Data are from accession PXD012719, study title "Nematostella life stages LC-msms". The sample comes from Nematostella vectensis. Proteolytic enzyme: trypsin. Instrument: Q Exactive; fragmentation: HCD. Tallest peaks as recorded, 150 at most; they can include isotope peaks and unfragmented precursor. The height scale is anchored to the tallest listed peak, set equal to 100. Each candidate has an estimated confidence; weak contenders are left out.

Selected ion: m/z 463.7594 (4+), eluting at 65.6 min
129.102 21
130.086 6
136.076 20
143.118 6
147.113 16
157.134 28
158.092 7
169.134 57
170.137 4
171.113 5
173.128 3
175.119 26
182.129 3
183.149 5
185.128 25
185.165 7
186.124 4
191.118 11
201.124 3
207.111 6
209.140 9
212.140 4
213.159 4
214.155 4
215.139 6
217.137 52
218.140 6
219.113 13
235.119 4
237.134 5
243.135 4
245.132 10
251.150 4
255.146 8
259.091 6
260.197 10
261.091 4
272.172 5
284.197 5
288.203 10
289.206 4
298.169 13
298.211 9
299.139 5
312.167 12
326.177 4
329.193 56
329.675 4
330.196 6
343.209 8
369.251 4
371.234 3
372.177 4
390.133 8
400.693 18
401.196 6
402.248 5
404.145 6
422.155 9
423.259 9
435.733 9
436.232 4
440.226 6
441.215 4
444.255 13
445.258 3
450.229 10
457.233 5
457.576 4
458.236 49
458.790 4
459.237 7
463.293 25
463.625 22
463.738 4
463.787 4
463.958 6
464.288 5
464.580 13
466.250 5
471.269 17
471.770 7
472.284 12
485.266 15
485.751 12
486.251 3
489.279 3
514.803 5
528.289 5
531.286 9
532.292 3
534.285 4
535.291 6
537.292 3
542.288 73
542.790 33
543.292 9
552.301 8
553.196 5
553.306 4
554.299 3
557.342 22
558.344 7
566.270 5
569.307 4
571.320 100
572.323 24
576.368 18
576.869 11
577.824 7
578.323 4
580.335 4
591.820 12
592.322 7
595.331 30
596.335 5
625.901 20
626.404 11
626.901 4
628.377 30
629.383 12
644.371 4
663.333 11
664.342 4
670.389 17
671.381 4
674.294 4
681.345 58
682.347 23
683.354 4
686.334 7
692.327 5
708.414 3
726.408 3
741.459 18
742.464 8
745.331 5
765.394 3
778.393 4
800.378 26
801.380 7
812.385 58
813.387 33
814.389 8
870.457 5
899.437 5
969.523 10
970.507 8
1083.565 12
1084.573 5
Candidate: LGIPHHASGVNVVIEGPR 0.99
PTMs: none
Mass error: -1.6 ppm
Explained intensity: 31%
Bonds covered: 12 of 17
Observed mass: 1851.008 Da
Labelled peaks: 143.118 a2 | 158.092 y1-NH3 | 171.113 b2 | 175.119 y1 | 255.146 y2-NH3 | 272.172 y2 | 284.197 b3 | 312.167 y3-NH3 | 329.193 y3 | 330.196 y3+i | 372.177 int(PHH) | 435.733 b9^2 | 436.232 b9^2+i | 440.226 y4-H2O | 458.236 y4 | 459.237 y4+i | 485.266 b10^2 | 542.288 b11^2 | 542.790 b11^2+i | 543.292 b11^2+2i | 571.320 y5 | 572.323 y5+i | 591.820 b12^2 | 592.322 b12^2+i | 670.389 y6 | 726.408 b7 | 870.457 b9 | 969.523 b10 | 1083.565 b11 | 1084.573 b11+i
Likely interfering peptide: IMEEYLK (2+), giving 147.113 y1 | 245.132 b2 | 260.197 y2 | 423.259 y3 | 552.301 y4 | 681.345 y5 | 812.385 y6